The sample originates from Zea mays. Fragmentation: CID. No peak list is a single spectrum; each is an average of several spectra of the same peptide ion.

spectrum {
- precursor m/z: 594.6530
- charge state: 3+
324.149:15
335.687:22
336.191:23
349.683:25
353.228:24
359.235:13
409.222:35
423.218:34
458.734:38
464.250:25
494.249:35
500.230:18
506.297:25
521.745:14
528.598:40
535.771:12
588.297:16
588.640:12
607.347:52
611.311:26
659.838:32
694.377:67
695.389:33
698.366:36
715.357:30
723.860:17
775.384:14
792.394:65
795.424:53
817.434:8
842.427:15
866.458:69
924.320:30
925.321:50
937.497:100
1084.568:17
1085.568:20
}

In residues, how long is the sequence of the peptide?
The peptide has 16 residues.

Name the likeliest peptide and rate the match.
VVHQPHFAATSTFIAR
Posterior probability: 0.99

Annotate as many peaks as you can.
336.191 b3 | 349.683 b6++ | 359.235 y3 | 423.218 b7++ | 458.734 b8++ | 464.250 b4 | 494.249 b9++ | 500.230 int(HQPH) | 506.297 y4 | 528.598 y14+++ | 535.771 b10-H2O++ | 588.297 b11++ | 588.640 prec-H2O+++ | 607.347 y5 | 611.311 y11++ | 659.838 y12++ | 694.377 y6 | 695.389 y6 isotope | 698.366 b6 | 715.357 y13-NH3++ | 723.860 y13++ | 792.394 y14++ | 795.424 y7 | 866.458 y8 | 937.497 y9 | 1084.568 y10 | 1085.568 y10 isotope